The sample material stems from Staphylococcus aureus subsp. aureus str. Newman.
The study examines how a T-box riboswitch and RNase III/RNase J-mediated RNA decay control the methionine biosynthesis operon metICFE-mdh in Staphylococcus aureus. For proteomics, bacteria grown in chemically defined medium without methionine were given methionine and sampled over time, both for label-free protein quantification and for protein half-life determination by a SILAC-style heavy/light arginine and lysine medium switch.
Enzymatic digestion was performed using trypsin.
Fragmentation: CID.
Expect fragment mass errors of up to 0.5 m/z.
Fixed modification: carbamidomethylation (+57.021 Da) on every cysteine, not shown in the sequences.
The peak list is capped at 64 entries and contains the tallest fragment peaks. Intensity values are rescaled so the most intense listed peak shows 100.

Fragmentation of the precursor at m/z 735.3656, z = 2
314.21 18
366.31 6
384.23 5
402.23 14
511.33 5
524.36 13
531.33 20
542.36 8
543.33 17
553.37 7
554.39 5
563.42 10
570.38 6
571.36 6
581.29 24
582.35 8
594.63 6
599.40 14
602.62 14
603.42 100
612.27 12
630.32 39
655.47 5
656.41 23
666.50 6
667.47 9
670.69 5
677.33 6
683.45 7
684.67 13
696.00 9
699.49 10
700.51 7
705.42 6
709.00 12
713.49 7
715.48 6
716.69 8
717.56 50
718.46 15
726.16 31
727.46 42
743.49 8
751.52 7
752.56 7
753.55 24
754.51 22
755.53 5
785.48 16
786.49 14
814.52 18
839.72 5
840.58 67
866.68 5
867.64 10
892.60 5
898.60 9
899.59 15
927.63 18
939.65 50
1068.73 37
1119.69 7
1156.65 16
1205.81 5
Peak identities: y2 +ER[+10.0083] 314.21, y4 +ND 543.33, y5 +I 656.41, y6 +A 727.46, y7 +I 840.58, y8 +V 939.65, y9 +E 1068.73, y10 +H 1205.81, y10++ 603.42, b3 +TYH 402.23, b4 +E 531.33, b5 +V 630.32, b6 +I 743.49, b7 +A 814.52, b8 +I 927.63, b10 +ND 1156.65, b3-H2O 384.23, a6 715.48, a8 899.59, prec-H2O++ 726.16
Putative peptide: TYHEVIAINDER[+10.0083], 99%
PTMs: a heavy SILAC label on R12 | Molecular formula: C57[13C]6H98N14[15N]4O22 | Calculated monoisotopic mass: 1468.7186 Da | Mass error: -1.3 ppm | Matched intensity: 55% | Backbone bonds with an ion: 8 of 11 | From protein: Coenzyme A disulfide reductase (cdr, A6QFI1) | Protein's organism: Staphylococcus aureus | Order taken from the database: T1-Y2, N9-D10, E11-R12